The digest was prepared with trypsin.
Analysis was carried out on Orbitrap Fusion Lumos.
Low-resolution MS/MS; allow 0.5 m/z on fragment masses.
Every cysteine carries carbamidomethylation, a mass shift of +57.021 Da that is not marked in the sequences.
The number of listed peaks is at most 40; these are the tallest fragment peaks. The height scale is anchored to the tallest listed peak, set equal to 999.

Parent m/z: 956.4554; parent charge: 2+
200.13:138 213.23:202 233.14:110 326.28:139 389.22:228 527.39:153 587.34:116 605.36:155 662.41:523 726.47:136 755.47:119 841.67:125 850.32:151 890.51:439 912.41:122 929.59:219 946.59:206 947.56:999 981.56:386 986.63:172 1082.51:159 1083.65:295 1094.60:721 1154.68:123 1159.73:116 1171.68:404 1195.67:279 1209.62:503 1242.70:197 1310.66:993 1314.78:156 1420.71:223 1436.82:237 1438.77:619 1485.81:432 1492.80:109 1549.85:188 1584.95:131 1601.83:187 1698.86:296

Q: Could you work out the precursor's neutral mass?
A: 1910.896 Da [(m/z − 1.00728) × 2].

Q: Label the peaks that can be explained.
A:
1310.66  y12
1094.60  y10
1438.77  y13
662.41  y6
1209.62  y11
890.51  y8
1698.86  y15
1420.71  y13-H2O
1601.83  y14
605.36  y11++
850.32  y15++

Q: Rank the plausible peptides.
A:
* VNPYQTDFGPMPGGIYR 99%

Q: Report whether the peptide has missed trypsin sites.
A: No.